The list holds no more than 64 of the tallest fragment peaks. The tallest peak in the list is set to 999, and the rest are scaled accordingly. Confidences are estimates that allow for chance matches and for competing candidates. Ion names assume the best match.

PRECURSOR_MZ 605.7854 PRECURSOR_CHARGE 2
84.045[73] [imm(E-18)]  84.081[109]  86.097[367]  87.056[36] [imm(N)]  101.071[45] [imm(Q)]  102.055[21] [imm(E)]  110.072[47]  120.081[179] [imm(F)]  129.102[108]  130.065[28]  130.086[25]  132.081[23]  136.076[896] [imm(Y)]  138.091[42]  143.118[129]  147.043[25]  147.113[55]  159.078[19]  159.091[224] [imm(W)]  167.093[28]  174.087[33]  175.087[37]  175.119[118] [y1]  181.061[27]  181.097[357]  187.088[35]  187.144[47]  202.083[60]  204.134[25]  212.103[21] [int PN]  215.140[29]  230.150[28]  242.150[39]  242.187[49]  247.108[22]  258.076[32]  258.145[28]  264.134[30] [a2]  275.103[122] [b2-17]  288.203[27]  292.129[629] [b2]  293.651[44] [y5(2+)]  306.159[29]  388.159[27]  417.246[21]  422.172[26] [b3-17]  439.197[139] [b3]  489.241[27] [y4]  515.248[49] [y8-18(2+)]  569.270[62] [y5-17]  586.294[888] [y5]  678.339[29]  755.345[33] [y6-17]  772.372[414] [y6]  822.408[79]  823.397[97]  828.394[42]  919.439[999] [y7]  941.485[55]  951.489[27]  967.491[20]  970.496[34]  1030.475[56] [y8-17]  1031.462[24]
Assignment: YQFWPNAER [99%]
Mods: none; Chemical formula: C57H75N15O15; Calculated monoisotopic mass: 1209.5567 Da; Precursor error: -0.4 ppm; Explained intensity: 68%; Species: Flavobacterium johnsoniae; Precursor neutral mass: 1209.556 Da; Stretches of unproven order: Y1-Q2, N6-E8

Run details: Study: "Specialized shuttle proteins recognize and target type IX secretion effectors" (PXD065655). The sample comes from Flavobacterium johnsoniae. Enzymatic digestion was performed using trypsin. The experiment used Q Exactive Plus as its mass spectrometer. Fragments with a clear isotope pattern were recalculated as singly charged ions.